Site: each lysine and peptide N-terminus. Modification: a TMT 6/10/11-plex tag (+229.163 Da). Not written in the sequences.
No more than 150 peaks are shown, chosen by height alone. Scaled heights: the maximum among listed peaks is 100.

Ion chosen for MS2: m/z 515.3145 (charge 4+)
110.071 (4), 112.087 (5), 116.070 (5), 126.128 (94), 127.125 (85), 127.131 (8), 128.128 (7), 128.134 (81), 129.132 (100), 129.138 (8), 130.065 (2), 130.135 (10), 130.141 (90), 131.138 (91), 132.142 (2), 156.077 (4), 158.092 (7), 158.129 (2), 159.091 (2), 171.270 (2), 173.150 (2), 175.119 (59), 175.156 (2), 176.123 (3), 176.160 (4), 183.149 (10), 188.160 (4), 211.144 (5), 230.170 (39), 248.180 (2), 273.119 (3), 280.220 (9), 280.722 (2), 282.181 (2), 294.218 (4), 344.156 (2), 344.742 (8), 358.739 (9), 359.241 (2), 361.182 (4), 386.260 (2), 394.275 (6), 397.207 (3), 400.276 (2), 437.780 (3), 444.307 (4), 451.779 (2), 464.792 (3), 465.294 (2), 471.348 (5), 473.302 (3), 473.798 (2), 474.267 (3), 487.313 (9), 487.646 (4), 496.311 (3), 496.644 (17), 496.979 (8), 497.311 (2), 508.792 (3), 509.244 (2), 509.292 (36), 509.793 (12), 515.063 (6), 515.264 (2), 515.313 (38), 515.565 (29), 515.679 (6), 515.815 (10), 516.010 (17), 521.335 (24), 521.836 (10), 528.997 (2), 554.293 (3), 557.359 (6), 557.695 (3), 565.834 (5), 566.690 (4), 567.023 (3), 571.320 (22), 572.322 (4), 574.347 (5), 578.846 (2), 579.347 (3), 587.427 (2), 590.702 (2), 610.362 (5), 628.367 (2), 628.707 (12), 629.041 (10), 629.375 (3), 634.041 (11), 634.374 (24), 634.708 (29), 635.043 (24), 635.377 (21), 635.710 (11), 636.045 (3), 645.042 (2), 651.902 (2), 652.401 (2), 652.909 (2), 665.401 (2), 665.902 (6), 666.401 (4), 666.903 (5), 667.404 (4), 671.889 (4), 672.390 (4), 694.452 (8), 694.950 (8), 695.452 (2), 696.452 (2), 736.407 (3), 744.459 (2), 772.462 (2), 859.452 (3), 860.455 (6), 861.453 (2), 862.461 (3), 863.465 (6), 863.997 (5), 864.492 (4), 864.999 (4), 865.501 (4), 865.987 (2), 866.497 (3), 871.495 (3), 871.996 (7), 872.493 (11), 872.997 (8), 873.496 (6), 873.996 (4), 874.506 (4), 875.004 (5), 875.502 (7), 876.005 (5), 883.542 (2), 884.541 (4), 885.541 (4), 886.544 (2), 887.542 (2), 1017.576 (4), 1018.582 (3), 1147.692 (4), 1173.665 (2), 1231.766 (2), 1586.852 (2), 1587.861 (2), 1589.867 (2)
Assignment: KEWDLKPIADR
Estimated confidence: 0.99
Modified residues: only the fixed ones
Formula: C86[13C]12H159N20[15N]3O24
Precursor error: +2.3 ppm
Explained intensity: 70%
Protein's organism: Homo sapiens
Precursor neutral mass: 2057.229 Da
Assigned peaks:
112.087: imm. R-NH3
126.128: reporter
127.125: reporter
127.131: reporter
128.128: reporter
128.134: reporter
129.132: reporter
129.138: reporter
130.135: reporter
130.141: reporter
131.138: reporter
132.142: reporter 13C
158.092: y1-NH3
159.091: imm. W
175.119: y1
176.123: y1 13C
183.149: int. PI-CO
211.144: int. PI
230.170: cleaved tag
273.119: y2-NH3
282.181: int. PIA
294.218: b1^2
344.156: y3-NH3
358.739: b2^2
359.241: b2^2 13C
361.182: y3
397.207: int. PIAD
451.779: b3^2
464.792: y6^2
465.294: y6^2 13C
471.348: int. LK
474.267: y4
496.644: b6^3
496.979: b6^3 13C
497.311: b6^3 13C2
509.292: b4^2
509.793: b4^2 13C
515.313: precursor^4
515.565: precursor^4 13C
515.815: precursor^4 13C2
521.335: y7^2
521.836: y7^2 13C
528.997: b7^3
554.293: y5-NH3
565.834: b5^2
566.690: b8^3
567.023: b8^3 13C
571.320: y5
572.322: y5 13C
578.846: y8^2
579.347: y8^2 13C
587.427: b1
628.707: b10^3
629.041: b10^3 13C
629.375: b10^3 13C2
671.889: y9^2
672.390: y9^2 13C
736.407: y10^2
744.459: b6^2
884.541: b3-H2O
885.541: b3-H2O 13C
886.544: b3-H2O 13C2
887.542: b3-H2O 13C3
1017.576: b4
1018.582: b4 13C

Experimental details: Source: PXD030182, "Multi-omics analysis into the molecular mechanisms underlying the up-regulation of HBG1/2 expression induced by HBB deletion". The sample material stems from Homo sapiens. Proteins were cut into peptides with trypsin. The peptide ions were fragmented by HCD; the mass spectrometer was LTQ Orbitrap.